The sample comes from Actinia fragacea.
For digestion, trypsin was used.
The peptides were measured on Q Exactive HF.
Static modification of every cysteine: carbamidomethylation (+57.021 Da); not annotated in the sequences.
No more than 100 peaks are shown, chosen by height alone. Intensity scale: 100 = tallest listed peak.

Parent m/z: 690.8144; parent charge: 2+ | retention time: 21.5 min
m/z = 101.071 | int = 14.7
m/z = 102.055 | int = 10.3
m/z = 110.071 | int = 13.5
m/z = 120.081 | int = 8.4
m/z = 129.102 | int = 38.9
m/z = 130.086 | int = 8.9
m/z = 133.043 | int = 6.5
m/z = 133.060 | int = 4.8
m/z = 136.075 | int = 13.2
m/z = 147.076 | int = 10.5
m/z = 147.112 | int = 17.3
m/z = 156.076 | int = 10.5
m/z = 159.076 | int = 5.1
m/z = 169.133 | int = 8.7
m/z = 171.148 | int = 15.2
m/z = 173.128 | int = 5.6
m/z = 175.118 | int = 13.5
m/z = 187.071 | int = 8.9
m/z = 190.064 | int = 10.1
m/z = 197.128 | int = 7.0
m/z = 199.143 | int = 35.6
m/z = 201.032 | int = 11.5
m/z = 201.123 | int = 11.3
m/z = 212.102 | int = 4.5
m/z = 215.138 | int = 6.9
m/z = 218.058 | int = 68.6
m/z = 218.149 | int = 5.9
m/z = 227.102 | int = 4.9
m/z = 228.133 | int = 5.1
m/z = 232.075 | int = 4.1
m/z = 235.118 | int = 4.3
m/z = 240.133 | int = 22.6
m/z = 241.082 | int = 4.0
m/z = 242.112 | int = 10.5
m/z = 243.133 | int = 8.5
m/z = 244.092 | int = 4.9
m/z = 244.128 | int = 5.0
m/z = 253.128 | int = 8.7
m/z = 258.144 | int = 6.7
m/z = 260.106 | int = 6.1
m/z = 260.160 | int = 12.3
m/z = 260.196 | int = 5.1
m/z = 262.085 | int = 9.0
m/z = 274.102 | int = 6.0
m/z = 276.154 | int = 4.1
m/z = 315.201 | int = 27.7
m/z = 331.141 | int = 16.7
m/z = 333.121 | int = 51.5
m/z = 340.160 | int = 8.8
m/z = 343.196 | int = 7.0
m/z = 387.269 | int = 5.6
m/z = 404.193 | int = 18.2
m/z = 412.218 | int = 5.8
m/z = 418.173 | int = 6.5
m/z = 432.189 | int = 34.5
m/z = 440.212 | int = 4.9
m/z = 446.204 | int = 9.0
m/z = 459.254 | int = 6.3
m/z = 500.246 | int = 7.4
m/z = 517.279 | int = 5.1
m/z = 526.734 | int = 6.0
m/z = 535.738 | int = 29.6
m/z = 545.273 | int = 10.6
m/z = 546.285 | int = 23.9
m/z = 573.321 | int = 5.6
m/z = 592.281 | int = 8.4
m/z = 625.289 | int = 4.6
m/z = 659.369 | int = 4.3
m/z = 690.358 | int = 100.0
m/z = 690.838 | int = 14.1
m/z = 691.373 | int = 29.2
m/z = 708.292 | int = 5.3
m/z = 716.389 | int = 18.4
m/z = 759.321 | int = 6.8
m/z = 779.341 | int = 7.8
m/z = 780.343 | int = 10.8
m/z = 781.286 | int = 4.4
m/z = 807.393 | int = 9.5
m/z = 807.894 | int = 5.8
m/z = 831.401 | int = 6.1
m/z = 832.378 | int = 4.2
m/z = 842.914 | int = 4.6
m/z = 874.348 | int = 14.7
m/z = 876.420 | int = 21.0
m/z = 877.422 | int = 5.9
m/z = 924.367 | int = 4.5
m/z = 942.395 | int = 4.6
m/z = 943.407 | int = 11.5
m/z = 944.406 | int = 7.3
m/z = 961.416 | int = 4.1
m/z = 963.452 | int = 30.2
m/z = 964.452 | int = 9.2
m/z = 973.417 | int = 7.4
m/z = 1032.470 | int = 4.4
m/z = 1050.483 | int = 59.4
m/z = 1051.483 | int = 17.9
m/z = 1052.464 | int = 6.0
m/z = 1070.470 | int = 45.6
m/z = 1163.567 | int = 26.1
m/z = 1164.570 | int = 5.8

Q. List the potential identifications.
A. GCLSSCGISGSPAK (0.99)

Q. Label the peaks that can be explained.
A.
147.112: y1
218.149: y2
315.201: y3
459.254: y5
546.285: y6
659.369: y7
716.389: y8
876.420: y9
963.452: y10
1050.483: y11
1163.567: y12
218.058: b2
331.141: b3
418.173: b4
129.102: y1-18
130.086: y1-17
201.123: y2-17
1032.470: y11-18
190.064: a2
240.133: internal GIS-18
242.112: internal GSP
258.144: internal GIS
133.043: Imm-C(cam)
877.422: y9 isotope
964.452: y10 isotope
1051.483: y11 isotope
1164.570: y12 isotope